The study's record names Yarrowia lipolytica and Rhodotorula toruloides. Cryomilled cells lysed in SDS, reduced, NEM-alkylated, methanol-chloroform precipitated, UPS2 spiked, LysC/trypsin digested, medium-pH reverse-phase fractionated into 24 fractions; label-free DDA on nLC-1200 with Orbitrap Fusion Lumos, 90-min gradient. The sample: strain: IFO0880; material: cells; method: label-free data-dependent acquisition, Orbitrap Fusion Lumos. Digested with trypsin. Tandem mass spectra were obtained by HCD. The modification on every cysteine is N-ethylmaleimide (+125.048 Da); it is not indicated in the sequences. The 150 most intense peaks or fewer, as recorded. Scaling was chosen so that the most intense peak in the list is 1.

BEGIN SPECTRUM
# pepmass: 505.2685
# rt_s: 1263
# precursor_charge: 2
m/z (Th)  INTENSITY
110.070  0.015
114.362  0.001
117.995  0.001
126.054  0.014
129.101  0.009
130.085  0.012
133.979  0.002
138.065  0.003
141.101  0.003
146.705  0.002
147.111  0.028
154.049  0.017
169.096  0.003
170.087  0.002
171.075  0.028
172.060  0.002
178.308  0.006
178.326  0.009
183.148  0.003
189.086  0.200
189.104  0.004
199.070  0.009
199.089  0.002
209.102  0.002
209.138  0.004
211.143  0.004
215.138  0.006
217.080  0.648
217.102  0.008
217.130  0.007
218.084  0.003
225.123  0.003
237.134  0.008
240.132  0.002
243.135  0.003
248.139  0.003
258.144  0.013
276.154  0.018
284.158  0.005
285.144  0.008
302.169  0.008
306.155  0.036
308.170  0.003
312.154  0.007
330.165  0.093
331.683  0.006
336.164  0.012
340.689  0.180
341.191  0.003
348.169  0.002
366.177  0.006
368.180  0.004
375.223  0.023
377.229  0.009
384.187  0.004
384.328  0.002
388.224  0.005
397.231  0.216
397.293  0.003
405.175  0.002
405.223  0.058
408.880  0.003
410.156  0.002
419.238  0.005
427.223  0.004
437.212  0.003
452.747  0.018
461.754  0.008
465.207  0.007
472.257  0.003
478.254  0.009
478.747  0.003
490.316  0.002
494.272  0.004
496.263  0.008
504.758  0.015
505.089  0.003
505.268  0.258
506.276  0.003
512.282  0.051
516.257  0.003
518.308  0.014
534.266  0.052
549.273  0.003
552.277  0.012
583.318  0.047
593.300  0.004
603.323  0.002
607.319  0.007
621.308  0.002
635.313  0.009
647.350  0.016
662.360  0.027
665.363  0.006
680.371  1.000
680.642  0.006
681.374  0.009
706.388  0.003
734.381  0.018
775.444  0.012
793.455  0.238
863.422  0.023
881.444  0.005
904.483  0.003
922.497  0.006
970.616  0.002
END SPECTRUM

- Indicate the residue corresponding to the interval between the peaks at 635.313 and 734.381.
  The spacing comes out at 99.068. That corresponds to valine (V), residue mass 99.068.

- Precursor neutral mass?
  Applying (m/z − 1.00728) × 2 yields 1008.522 Da.

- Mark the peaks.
  680.371  y6
217.080  b2
505.268  p++
793.455  y7
397.231  y7++
189.086  a2
340.689  y6++
330.165  b3
405.223  int PAHV
534.266  int PAHVE
512.282  y4
583.318  y5
306.155  int PAH
147.111  y1
662.360  y6-H2O
375.223  y3
863.422  b8
452.747  y8-H2O++
734.381  b7
276.154  y2
110.070  Imm-H
258.144  y2-H2O
775.444  y7-H2O
130.085  y1-NH3
199.070  b2-H2O
681.374  y6 13C
129.101  y1-H2O
635.313  b6
496.263  p-H2O++
461.754  y8++
302.169  a3
237.134  int HV
312.154  b3-H2O
607.319  a6
922.497  y8
215.138  int EL-CO
331.683  y6-H2O++
366.177  int HVE
419.238  int LPAH
388.224  y7-H2O++
211.143  int LP
494.272  y4-H2O
209.138  int HV-CO
904.483  y8-H2O
183.148  int LP-CO
706.388  a7
308.170  int AHV
218.084  b2 13C
437.212  int AHVE
341.191  y6++ 13C
141.101  int PA-CO
225.123  int EL-H2O
169.096  int PA
243.135  int EL
209.102  int AH

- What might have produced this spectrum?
  SELPAHVEK [near certain, 99%]

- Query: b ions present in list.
  b2, b3, b6, b7 and b8.

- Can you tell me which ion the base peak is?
  The m/z 680.371 peak is y6, meaning the last 6 residues (PAHVEK), charge 1+.

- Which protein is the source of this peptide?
  Citrate synthase (Rt10032_c14g5204, A0A511KLD1, Rhodotorula toruloides), residues 136 to 144 (other genes whose proteins hold it: 2).